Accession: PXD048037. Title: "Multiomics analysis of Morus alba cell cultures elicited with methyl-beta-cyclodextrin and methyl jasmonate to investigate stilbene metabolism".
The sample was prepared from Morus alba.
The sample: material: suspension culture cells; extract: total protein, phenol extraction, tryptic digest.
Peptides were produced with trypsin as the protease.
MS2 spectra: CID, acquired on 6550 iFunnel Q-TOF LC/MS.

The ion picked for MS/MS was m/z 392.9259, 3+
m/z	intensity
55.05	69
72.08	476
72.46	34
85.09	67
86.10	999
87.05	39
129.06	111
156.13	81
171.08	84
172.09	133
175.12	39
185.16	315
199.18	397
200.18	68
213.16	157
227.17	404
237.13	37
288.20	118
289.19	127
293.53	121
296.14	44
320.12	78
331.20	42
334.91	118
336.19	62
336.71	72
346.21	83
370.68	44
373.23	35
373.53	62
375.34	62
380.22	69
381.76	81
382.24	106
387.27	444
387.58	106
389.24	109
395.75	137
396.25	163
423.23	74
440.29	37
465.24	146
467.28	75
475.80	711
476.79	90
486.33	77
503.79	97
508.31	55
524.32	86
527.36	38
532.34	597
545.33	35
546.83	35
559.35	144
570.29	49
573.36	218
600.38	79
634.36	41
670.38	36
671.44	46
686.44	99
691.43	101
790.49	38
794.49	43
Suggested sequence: LLRPPNVVLR (secure, 99%)
Calculated mass: 1175.7503 Da
Measured neutral mass: 1175.756 Da
Labelled peaks:
imm(V) 72.08
imm(L/I) 86.10
y1 175.12
int VL-CO 185.16
a2 199.18
int VL 213.16
b2 227.17
y2 288.20
b5++ 289.19
b6++ 346.21
y3 387.27
y7-NH3++ 389.24
b7++ 395.75
y8-NH3++ 467.28
y8++ 475.80
y4 486.33
y9++ 532.34
y5 600.38
b6 691.43
b7 790.49
y7 794.49